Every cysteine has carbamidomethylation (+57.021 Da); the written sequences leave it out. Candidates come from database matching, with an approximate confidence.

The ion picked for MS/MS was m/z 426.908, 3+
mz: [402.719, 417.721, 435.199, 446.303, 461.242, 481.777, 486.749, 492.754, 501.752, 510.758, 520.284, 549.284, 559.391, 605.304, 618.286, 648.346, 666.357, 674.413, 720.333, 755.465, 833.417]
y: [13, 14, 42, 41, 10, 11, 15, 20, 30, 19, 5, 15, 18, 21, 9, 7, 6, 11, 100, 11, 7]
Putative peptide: YRDLGDLSIVK, fairly confident
Modifications: none | Formula: C57H95N15O18 | Matched intensity: 56% | Bonds covered: 4 of 10 | Observed mass: 1277.702 Da | Residues the ladder does not order: Y1-D3, L4-G5, S8-K11
Fragment annotation: 435.199 is b3+, 446.303 is y4+, 559.391 is y5+, 605.304 is b5+, 674.413 is y6+, 720.333 is b6+, 833.417 is b7+

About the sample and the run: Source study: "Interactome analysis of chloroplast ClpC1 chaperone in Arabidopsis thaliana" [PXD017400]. Biological source: Arabidopsis thaliana. Conditions of this sample: material: rosette leaf, StrepTactin affinity eluate. Protease used: trypsin. Tandem mass spectra were obtained on Q Exactive.